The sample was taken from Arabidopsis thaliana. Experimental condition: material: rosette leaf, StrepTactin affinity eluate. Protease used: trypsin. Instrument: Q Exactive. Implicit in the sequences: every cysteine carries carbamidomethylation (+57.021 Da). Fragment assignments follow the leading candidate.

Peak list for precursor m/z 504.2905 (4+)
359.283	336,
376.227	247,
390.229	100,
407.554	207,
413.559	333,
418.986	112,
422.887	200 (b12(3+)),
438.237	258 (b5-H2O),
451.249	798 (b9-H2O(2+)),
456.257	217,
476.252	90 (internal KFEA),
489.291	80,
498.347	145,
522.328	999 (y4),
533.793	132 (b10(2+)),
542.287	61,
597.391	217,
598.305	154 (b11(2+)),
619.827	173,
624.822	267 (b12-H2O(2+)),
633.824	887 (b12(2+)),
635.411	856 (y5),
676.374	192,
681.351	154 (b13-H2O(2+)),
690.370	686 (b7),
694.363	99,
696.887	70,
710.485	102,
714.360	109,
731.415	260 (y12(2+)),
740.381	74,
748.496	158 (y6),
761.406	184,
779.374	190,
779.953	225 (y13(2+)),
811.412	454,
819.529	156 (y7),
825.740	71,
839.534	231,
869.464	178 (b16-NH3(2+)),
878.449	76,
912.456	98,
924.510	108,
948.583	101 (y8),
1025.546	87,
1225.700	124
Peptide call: PGSITPHTKFEAIIYVLK
Assignment confidence: strong, 90%
Competing matches: none close
Calculated mass: 2013.1299 Da; Mass error: +1.5 ppm; Matched intensity: 59%; Cleavages seen: 8 of 17; Precursor neutral mass: 2013.133 Da; Order taken from the database: P1-T5, T8-F10, Y15-K18